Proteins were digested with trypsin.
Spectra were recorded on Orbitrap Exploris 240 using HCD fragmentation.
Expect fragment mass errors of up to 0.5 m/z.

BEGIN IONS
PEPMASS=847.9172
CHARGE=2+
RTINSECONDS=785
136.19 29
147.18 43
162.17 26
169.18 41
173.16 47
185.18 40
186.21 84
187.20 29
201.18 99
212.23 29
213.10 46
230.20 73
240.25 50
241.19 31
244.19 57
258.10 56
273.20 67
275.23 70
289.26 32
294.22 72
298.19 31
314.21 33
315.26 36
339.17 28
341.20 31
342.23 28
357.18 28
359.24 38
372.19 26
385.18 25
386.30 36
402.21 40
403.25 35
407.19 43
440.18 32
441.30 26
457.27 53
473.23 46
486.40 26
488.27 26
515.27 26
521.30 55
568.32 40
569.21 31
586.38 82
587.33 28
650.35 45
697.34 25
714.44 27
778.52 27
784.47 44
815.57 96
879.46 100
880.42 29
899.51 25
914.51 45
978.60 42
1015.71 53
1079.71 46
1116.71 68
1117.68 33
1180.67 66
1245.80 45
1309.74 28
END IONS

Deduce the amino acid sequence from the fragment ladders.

Taking the precursor at m/z 847.9172 with its charge of 2+, we get a neutral mass of 1693.820 Da.

Stepping through the y ions from the C-terminus, beginning from water plus a proton (19.018):
y1 147.18: +128.16 = K/Q
y2 294.22: +147.04 = a gap consistent with F, or M(+15.99)
y3 407.19: +112.97 = L/I
y4 521.30: +114.11 = N
y5 650.35: +129.05 = E
y6 778.52: +128.17 = K/Q
y7 879.46: +100.94 = T
y8 978.60: +99.14 = V
y9 1079.71: +101.11 = T
y10 1180.67: +100.96 = T
y11 1309.74: +129.07 = E
From the final y ion to the whole peptide (MH+): 385.09 = a stretch that the mass alone does not identify

In the b series, reading runs from the N-terminus and begins at a proton (1.007):
b2 201.18: +200.17 = a gap, perhaps A + E, or C + P, or L/I + S, or T + V
b3 258.10: +56.92 = G
b4 386.30: +128.20 = K/Q
b5 515.27: +128.97 = E

Sequence with mass gaps: {200.17}G(K/Q)ETTVT(K/Q)ENL{147.04}(K/Q). L stands for leucine or isoleucine, which have the same mass.

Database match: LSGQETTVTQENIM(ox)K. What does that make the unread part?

200.17 Da is LS, whose residues add up to 200.116.
147.04 Da is M(ox), whose residues add up to 147.035.
Its calculated mass is 1693.819 Da, and the precursor gives 1693.820.

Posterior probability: 0.99
Assignments: 147.18 [y1] | 294.22 [y2] | 407.19 [y3] | 521.30 [y4] | 650.35 [y5] | 778.52 [y6] | 879.46 [y7] | 440.18 [y7²⁺] | 978.60 [y8] | 1079.71 [y9] | 1180.67 [y10] | 1309.74 [y11] | 201.18 [b2] | 258.10 [b3] | 386.30 [b4] | 515.27 [b5] | 240.25 [b3-H2O] | 899.51 [b9-H2O] | 173.16 [a2] | 230.20 [a3] | 880.42 [y7 M+1]